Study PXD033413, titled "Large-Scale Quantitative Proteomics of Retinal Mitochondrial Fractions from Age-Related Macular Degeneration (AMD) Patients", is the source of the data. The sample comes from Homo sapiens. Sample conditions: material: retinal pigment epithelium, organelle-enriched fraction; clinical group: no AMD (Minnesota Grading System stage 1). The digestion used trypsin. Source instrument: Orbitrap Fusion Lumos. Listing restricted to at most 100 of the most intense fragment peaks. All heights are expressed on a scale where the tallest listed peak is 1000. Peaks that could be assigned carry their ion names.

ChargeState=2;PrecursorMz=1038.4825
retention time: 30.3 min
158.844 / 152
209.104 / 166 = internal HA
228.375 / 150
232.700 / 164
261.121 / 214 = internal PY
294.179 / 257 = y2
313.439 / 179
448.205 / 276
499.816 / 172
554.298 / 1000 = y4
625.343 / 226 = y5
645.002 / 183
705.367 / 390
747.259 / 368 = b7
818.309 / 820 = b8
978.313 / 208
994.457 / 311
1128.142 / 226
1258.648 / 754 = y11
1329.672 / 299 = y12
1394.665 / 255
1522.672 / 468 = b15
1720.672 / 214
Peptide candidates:
1. STSSSC(cam)HAPAVTQHAPYFK	90%
Theoretical neutral mass: 2074.9531 Da; Backbone bonds with an ion: 5 of 18; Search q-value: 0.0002; Source protein: Thioredoxin-dependent peroxide reductase, mitochondrial (PRDX3, P30048); Position in protein: 55-73; Organism: Homo sapiens; Peptide ends: one end was not made by the enzyme; Order taken from the database: S1-H7, P9-H14, P16-Y17, F18-K19